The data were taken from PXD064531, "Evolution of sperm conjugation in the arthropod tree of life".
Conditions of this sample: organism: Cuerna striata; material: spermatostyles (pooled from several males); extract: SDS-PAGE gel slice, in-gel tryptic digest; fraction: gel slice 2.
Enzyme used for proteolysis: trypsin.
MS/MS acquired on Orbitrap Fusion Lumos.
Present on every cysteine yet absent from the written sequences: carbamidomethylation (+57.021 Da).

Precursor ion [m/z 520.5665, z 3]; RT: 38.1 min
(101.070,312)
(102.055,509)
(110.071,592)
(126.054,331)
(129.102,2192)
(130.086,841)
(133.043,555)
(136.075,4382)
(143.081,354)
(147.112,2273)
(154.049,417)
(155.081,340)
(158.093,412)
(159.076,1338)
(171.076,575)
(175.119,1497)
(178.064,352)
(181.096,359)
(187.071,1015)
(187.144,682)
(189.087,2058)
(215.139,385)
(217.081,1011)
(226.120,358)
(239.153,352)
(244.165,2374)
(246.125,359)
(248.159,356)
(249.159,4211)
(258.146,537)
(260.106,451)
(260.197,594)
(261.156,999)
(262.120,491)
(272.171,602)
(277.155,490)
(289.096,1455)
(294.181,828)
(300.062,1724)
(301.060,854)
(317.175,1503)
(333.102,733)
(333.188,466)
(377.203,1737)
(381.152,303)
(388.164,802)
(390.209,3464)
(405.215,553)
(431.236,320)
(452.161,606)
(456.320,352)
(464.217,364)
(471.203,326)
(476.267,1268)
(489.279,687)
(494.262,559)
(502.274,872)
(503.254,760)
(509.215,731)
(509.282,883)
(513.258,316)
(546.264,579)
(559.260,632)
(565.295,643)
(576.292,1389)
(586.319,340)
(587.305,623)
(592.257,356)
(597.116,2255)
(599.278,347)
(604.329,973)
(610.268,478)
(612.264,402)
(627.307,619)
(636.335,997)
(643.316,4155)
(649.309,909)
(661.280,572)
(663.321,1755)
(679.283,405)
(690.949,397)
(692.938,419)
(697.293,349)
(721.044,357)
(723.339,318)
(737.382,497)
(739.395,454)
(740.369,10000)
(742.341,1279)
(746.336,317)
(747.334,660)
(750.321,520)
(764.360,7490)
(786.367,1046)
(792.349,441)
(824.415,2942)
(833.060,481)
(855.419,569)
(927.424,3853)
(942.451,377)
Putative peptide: DAGHQTSAESWGTGR (99%)
Order not fixed by the main ion series: D1-A2, G3-H4, A8-E9, T13-G14
Annotated peaks:
- 390.209: y4
- 663.321: y6
- 175.119: y1
- 576.292: y5
- 159.076: a2
- 187.071: b2
- 509.215: b5
- 559.260: y5-17
- 110.071: imm(H)
- 750.321: b8-18
- 102.055: imm(E)
- 610.268: b6
- 333.188: y3
- 158.093: y1-17
- 679.283: b7-18
- 592.257: b6-18
- 697.293: b7
- 101.070: imm(Q)
- 381.152: b4
Likely also present: SESTAAAEFK, charge 2, m/z 520.75; its peaks: y1 147.112, b2 217.081, y2 294.181, y4 494.262, y5 565.295, y6 636.335, y7 737.382, y8 824.415